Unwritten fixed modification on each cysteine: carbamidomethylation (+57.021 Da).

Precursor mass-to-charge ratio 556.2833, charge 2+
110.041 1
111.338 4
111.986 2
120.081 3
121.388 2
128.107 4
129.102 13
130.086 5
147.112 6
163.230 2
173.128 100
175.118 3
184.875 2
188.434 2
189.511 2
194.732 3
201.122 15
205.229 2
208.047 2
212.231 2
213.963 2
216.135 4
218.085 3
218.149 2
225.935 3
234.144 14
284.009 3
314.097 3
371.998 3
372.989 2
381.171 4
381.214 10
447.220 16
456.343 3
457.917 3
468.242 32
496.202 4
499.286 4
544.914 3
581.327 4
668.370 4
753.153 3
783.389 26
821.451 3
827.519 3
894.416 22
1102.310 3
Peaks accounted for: 147.112: y1 | 234.144: y2 | 381.214: y3 | 468.242: y4 | 581.327: y5 | 668.370: y6 | 783.389: y7 | 201.122: b2 | 129.102: y1-H2O | 130.086: y1-NH3 | 216.135: y2-H2O | 894.416: y8-NH3 | 447.220: y8-H2O 2+ | 173.128: a2 | 120.081: imm. F
Possible sequences:
1. SIQN(+0.98)SISFSK: confident, 99%
Modifications: deamidation on N4
Chemical formula: C48H78N12O18
Calculated mass: 1110.5557 Da
Precursor mass error: -3.3 ppm
Observed mass: 1110.552 Da

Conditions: Organism: Homo sapiens. Enzyme: trypsin. MS2 fragmentation method: HCD.